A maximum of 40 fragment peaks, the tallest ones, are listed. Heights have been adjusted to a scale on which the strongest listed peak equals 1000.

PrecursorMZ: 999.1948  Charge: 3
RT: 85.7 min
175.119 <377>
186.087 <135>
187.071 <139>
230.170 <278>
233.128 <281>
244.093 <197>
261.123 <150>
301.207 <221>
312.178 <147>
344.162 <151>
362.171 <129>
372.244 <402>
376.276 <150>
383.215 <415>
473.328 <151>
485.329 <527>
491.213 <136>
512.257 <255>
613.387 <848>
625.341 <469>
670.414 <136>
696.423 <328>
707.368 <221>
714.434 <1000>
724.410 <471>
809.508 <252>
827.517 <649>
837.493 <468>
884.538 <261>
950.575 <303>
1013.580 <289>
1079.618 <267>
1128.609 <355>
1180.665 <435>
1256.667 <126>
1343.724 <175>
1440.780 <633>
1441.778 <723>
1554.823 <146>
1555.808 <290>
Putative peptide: (+229.16)-AALQTIGEDQGQNPYTELLVLEAHR (0.99)
Mods: a TMT 6/10/11-plex tag on the N-terminus; Calculated monoisotopic mass: 2994.5614 Da; Mass error: +0.4 ppm; Share of listed intensity explained: 93%; Source protein: WD repeat-containing protein 41 (Wdr41, Q3UDP0); Protein positions: 19-43; Species: Mus musculus; Neutral mass: 2994.563 Da; Residues whose order the peaks leave open: G11-Q12
Peak assignments:
  175.119 y1+
  312.178 y2+
  383.215 y3+
  512.257 y4+
  625.341 y5+
  724.410 y6+
  837.493 y7+
  950.575 y8+
  1079.618 y9+
  1180.665 y10+
  1343.724 y11+
  1440.780 y12+
  1554.823 y13+
  301.207 b1+
  372.244 b2+
  485.329 b3+
  613.387 b4+
  714.434 b5+
  827.517 b6+
  884.538 b7+
  1013.580 b8+
  1128.609 b9+
  1256.667 b10+
  696.423 b5-H2O+
  809.508 b6-H2O+
  186.087 QG internal
  187.071 GE internal
  233.128 PY-CO internal
  244.093 DQ internal
  261.123 PY internal
  344.162 PYT-H2O internal
  362.171 PYT internal
  491.213 PYTE internal
  230.170 intact tag
  1441.778 y12+ isotope

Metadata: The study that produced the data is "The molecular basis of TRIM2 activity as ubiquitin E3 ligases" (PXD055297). Species in the dataset: Homo sapiens and Mus musculus. Sample details: method: TMT isobaric labelling, high pH reversed-phase fractionation, nanoLC-MS/MS DDA; fraction: fraction 11. The enzyme used for digestion was trypsin. The peptide ions were fragmented by HCD.